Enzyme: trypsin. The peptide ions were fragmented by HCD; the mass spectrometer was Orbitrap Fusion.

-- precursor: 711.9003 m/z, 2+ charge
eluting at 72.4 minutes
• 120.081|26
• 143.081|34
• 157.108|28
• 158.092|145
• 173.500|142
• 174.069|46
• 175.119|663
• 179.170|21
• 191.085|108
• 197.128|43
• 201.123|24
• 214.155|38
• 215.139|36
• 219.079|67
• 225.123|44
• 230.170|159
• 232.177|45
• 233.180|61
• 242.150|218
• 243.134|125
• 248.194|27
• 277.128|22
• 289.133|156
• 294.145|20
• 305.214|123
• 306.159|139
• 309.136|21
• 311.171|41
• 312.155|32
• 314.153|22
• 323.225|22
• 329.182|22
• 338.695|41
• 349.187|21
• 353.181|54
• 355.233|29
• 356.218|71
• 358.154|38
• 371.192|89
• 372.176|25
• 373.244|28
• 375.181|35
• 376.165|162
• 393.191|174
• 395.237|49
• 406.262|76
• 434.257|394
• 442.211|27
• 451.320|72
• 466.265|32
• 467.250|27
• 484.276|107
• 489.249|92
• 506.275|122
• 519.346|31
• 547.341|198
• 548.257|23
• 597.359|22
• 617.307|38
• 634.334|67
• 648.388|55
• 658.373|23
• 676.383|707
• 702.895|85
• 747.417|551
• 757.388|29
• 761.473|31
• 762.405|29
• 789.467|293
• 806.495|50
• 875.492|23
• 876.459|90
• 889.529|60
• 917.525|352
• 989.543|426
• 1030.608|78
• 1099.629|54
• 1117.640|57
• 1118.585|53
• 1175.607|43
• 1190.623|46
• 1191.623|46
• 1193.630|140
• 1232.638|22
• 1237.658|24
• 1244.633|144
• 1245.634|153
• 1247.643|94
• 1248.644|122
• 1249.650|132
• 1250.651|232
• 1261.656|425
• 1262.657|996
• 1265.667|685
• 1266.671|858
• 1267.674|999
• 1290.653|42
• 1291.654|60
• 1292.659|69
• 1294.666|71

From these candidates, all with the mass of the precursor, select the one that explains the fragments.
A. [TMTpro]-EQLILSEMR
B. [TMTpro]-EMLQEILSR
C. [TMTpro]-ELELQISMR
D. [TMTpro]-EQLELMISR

[TMTpro]-ELELQISMR, option C. Matched b and y ions: 5 for A, 3 for B, 15 for C and 5 for D.

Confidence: 0.99
Labelled peaks: b3 at 676.38, y1 at 175.12, y6 at 747.42, y8 at 989.54, b1 at 434.26, b5 at 917.53, b4 at 789.47, b2 at 547.34, y3 at 393.19, y3-17 at 376.17, y2-17 at 289.13, y1-17 at 158.09, y2 at 306.16, tag ion at 305.21, y4 at 506.28, internal LELQ at 484.28, y4-17 at 489.25, y7 at 876.46, internal ELQ at 371.19, precursor-18(2+) at 702.90, b6 at 1030.61, a1 at 406.26, internal LEL at 356.22, y5 at 634.33, a5 at 889.53, b7 at 1117.64, a3 at 648.39, internal ELQ-18 at 353.18, b7-18 at 1099.63, internal QIS-18 at 311.17, y5-17 at 617.31, y3-18 at 375.18, a2 at 519.35, a4 at 761.47, internal LQI at 355.23, y1-18 at 157.11, b3-18 at 658.37, internal QIS at 329.18